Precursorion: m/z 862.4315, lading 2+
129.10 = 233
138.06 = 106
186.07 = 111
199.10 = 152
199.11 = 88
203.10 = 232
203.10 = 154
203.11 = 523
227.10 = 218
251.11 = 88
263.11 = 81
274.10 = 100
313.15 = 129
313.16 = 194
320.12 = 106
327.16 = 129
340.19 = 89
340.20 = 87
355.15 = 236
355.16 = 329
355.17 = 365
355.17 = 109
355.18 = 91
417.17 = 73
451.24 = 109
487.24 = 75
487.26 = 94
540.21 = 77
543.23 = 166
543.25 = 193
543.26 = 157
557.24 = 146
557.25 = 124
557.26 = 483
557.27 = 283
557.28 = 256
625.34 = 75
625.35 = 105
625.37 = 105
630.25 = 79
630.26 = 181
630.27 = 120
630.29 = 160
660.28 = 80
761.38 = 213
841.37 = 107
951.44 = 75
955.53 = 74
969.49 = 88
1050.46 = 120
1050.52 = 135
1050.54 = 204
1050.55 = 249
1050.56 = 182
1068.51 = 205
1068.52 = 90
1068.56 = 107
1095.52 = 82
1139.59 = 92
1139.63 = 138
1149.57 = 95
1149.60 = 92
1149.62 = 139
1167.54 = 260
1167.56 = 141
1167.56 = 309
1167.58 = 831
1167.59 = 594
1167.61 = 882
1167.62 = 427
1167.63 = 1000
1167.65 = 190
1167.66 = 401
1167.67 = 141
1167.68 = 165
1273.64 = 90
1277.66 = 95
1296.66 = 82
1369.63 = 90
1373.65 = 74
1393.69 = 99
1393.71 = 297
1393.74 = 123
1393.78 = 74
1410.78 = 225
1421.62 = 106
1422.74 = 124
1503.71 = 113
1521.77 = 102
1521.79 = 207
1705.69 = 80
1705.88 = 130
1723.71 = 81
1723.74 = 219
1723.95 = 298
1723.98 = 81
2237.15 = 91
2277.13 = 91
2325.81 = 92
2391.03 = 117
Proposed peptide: (pyro)-QTSKDSPNKVVPEQPS
Estimated confidence: 99%
Mods: cyclisation to pyroglutamate on the N-terminus | Precursor error: +3.5 ppm | Protein match: Trans-Golgi network integral membrane protein 2 (TGOLN2, O43493) | Residues: 243-258 | Protein's organism: Homo sapiens | Observed mass: 1722.848 Da | Residues the ladder does not order: Q1-K4, P7-N8, P12-E13, P15-S16
Annotation:
y2 203.10
y3-H2O 313.15
y5-NH3 540.21
b5 543.25
y5 557.26
b6 630.27
b14 2+ 761.38
b8 841.37
b9-H2O 951.44
b9 969.49
b10-H2O 1050.52
b10 1068.52
a11 1139.59
b11-H2O 1149.60
b11 1167.61
y12 1296.66
b13 1393.69
b14-H2O 1503.71
b14 1521.77

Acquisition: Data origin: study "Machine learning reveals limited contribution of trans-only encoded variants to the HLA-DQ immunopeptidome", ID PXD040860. This one is from Homo sapiens. The sample: run type: fraction series; strain: IHW09031; material: HLA-homozygous B lymphoblastoid cells; medium: RPMI with 15% fetal bovine serum and sodium pyruvate; extract: HLA-DQ-bound peptides (SPVL3 antibody affinity eluate); fraction: RP-HPLC fraction 16. Sample preparation did not include digestion with a protease. The instrument used was TripleTOF 5600.